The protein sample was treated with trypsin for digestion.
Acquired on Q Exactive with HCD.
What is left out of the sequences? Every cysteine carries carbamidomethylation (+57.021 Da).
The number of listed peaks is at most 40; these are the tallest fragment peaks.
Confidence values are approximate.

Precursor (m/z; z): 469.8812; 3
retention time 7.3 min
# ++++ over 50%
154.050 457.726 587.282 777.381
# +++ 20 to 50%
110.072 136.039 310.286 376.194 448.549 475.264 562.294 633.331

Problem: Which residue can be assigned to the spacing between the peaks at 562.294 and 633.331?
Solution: Gap: 71.037 | Match: alanine (A) | Residue mass: 71.037

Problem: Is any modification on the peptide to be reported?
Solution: Yes. To be listed: oxidation on M2.

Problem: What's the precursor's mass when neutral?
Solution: That works out to 1406.622 Da: (m/z − 1.00728) × 3.

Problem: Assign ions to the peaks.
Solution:
110.072 imm. H
376.194 y3
448.549 prec-64^3
457.726 y9^2
475.264 y4
562.294 y5
587.282 y12^2
633.331 y6
777.381 y8

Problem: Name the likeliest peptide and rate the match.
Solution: SM[+15.9949]TSAHGSASVNSR
Assignment confidence: 99%

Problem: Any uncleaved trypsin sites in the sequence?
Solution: No, none.